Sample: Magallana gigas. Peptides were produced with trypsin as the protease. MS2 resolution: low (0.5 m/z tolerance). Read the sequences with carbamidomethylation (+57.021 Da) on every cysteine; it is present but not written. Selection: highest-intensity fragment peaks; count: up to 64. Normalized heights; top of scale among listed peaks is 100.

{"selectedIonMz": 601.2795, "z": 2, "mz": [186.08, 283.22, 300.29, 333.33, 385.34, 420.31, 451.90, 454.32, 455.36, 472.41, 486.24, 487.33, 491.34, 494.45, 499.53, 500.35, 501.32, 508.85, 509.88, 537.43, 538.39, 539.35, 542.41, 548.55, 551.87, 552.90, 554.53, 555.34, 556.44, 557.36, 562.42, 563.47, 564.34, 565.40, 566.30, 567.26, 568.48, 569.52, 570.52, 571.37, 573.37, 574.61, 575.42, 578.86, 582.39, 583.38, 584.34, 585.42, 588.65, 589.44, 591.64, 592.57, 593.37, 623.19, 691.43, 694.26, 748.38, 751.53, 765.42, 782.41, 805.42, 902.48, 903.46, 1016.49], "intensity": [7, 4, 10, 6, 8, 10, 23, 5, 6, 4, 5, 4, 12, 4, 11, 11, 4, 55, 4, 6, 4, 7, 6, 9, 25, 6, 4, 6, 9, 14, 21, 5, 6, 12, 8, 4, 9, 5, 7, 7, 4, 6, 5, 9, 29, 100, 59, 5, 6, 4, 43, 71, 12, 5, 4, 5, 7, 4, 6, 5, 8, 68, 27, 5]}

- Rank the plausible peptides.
  ANNPGGEAASSAR
Probability: 99%

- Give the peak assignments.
    333.33 y3
  420.31 y4
  491.34 y5
  562.42 y6
  691.43 y7
  748.38 y8
  805.42 y9
  902.48 y10
  451.90 y10²⁺
  1016.49 y11
  508.85 y11²⁺
  186.08 b2
  300.29 b3
  454.32 b5
  782.41 b9
  283.22 b3-NH3
  694.26 b8-NH3
  765.42 b9-NH3
  592.57 precursor-H2O²⁺
  563.47 y6 iso1
  903.46 y10 iso1

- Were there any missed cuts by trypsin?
  Missed sites: 0.

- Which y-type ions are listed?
  y3, y4, y5, y6, y7, y8, y9, y10 and y11.